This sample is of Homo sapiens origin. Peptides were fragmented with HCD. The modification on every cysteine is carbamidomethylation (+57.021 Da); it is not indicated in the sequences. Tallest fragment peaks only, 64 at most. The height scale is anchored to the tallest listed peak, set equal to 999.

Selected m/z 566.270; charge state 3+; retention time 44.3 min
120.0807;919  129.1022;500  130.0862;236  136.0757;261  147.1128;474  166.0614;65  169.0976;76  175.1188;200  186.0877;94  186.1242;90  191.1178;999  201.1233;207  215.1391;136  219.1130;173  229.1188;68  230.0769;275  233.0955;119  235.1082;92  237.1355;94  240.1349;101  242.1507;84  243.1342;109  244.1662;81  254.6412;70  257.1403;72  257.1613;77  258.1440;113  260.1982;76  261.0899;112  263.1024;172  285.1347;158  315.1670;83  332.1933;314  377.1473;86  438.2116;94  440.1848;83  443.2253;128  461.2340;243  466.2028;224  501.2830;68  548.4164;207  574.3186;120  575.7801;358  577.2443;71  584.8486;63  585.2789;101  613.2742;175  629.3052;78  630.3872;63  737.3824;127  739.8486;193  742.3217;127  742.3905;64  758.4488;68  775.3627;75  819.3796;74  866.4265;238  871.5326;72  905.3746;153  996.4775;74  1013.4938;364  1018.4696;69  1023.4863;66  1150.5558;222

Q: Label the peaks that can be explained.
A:
m/z 147.1128: y1 +K
m/z 332.1933: y3 +GQ
m/z 461.2340: y4 +E
m/z 574.3186: y5 +I
m/z 737.3824: y6 +Y
m/z 866.4265: y7 +E
m/z 1013.4938: y8 +F
m/z 1150.5558: y9 +H
m/z 575.7801: y9^2
m/z 739.8486: y12^2 +DNV
m/z 219.1130: b2 +AF
m/z 129.1022: y1-H2O
m/z 130.0862: y1-NH3
m/z 257.1613: y2-H2O
m/z 258.1440: y2-NH3
m/z 315.1670: y3-NH3
m/z 443.2253: y4-H2O
m/z 191.1178: a2
m/z 186.0877: internal-GQ
m/z 215.1391: internal-IE-CO
m/z 230.0769: internal-DN
m/z 235.1082: internal-FD-CO
m/z 237.1355: internal-VH
m/z 243.1342: internal-IE
m/z 257.1403: internal-HF-CO
m/z 263.1024: internal-FD
m/z 285.1347: internal-HF
m/z 377.1473: internal-FDN
m/z 440.1848: internal-FEY
m/z 466.2028: internal-DNVH
m/z 577.2443: internal-HFEY
m/z 120.0807: immonium F
m/z 136.0757: immonium Y

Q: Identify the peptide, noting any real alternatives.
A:
1) AFDNVHFEYIEGQK - 0.99

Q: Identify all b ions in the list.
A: b2.

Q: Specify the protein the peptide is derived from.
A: Iron-sulfur clusters transporter ABCB7, mitochondrial (ABCB7, O75027), residues 473 to 486.

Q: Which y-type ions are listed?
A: y1, y3, y4, y5, y6, y7, y8, y9 and y12.

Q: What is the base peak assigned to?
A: m/z 191.1178 is a2: the first 2 residues (AF), charge 1+, minus CO.